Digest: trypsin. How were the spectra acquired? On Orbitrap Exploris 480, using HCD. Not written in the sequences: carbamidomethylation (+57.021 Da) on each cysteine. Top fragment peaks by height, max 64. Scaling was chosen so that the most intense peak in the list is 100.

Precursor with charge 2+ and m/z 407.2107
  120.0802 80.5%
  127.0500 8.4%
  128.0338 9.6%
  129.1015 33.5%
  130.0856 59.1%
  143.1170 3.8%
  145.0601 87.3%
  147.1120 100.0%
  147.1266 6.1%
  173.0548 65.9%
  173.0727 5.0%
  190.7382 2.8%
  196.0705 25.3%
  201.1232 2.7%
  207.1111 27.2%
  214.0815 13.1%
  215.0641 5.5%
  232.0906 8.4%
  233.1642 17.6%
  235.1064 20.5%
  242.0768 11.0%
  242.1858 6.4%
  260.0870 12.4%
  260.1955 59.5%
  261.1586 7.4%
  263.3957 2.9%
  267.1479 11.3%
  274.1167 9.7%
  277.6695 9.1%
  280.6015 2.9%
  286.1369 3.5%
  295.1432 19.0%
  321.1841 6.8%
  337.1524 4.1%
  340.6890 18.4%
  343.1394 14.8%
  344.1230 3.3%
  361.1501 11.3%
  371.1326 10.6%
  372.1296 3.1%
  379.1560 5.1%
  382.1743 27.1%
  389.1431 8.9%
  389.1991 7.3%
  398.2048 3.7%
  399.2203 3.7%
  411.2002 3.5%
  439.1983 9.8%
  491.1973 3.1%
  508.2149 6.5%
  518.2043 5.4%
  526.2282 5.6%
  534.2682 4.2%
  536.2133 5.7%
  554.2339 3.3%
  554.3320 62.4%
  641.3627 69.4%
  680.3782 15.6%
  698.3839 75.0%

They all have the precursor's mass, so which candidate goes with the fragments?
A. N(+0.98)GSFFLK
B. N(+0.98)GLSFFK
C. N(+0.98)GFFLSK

Answer: A

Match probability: 98%
Assignments: {"120.0802": "immonium F", "129.1015": "y1-H2O", "130.0856": "y1-NH3", "145.0601": "a2", "147.1120": "y1", "173.0548": "b2", "207.1111": "int. SF-CO", "232.0906": "a3", "233.1642": "int. FL-CO", "235.1064": "int. SF", "242.0768": "b3-H2O", "242.1858": "y2-H2O", "260.0870": "b3", "260.1955": "y2", "261.1586": "int. FL", "267.1479": "int. FF-CO", "277.6695": "y4++", "295.1432": "int. FF", "321.1841": "y5++", "340.6890": "y6-H2O++", "382.1743": "int. SFF", "389.1431": "b4-H2O", "398.2048": "precursor-H2O++", "439.1983": "int. GSFF", "536.2133": "b5-H2O", "554.3320": "y4", "641.3627": "y5", "680.3782": "y6-H2O", "698.3839": "y6"}